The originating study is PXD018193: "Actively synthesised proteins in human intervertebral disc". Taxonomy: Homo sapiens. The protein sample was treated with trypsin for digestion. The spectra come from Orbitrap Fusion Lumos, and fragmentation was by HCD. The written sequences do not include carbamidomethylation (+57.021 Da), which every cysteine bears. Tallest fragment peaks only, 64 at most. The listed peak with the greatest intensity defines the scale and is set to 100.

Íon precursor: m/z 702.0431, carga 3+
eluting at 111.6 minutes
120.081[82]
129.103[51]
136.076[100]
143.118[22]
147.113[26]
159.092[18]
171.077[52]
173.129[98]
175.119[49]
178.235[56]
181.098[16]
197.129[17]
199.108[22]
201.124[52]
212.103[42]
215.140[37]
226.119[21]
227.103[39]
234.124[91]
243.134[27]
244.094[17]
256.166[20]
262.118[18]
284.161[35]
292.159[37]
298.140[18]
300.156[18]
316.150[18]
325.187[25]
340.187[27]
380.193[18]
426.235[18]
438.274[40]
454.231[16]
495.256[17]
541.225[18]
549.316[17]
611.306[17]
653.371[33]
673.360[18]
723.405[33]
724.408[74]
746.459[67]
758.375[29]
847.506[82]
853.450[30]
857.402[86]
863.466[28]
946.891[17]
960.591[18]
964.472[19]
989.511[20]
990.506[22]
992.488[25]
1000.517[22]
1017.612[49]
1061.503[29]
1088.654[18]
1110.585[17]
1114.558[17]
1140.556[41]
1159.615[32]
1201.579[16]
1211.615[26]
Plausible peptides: {"PGGLLLGDVAPNFEANTTVGR[+6.0201]": "99%"}
PTMs: a heavy SILAC label on R21 | Chemical formula: C86[13C]6H148N26O30 | Intensity explained: 19% | Bond coverage: 10 of 20 | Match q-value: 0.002 | Protein match: Peroxiredoxin-6 (PRDX6, P30041) | Neutral mass: 2103.107 Da
Labelled peaks: 120.081: immonium F, 212.103: b3, 325.187: b4, 438.274: b5, 653.371: y6, 723.405: b8, 724.408: y7, 853.450: y8, 1000.517: y9, 1114.558: y10, 1211.615: y11